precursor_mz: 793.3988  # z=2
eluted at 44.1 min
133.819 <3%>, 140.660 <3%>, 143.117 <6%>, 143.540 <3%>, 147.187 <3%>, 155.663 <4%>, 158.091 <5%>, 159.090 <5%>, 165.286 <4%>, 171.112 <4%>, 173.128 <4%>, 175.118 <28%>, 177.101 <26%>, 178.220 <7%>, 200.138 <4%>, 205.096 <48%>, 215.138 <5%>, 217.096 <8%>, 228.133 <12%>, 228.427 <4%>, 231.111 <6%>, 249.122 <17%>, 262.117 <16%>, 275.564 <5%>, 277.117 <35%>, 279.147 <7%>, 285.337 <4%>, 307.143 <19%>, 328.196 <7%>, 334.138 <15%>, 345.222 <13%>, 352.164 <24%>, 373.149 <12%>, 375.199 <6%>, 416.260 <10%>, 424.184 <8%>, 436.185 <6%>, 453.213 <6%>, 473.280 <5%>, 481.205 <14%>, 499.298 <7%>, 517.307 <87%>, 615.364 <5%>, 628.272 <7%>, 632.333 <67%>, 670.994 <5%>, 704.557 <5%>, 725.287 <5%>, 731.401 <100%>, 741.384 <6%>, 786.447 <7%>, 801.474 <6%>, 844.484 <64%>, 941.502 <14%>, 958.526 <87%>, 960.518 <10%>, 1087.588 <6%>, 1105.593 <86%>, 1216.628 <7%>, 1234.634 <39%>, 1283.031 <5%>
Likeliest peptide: FGFEFNLVDTAGIR
Confidence in the match: 99%
Elemental formula: C74H108N18O21 | Explained intensity: 84% | Backbone bonds with an ion: 11 of 13 | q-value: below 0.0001 | Protein match: GTPase Der (der, A5FIR0) | Measured neutral mass: 1584.783 Da
Assignments: 143.117 = int. GI-CO, 158.091 = y1-NH3, 171.112 = int. GI, 175.118 = y1, 177.101 = a2, 200.138 = int. NL-CO, 205.096 = b2, 228.133 = int. NL, 249.122 = int. FE-CO, 262.117 = int. FN, 277.117 = int. FE, 328.196 = y3-NH3, 334.138 = int. GFE, 345.222 = y3, 352.164 = b3, 375.199 = int. FNL, 416.260 = y4, 424.184 = int. FEF, 453.213 = a4, 481.205 = b4, 499.298 = y5-H2O, 517.307 = y5, 628.272 = b5, 632.333 = y6, 725.287 = b6-NH3, 731.401 = y7, 844.484 = y8, 941.502 = y9-NH3, 958.526 = y9, 1087.588 = y10-H2O, 1105.593 = y10, 1216.628 = y11-H2O, 1234.634 = y11

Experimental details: The material is from Flavobacterium johnsoniae UW101. Sample details: strain: UW101; material: soluble fraction; extract: SDS-PAGE gel bands, trypsin digest. Proteins were digested with trypsin. For these measurements the instrument was Orbitrap Fusion Lumos.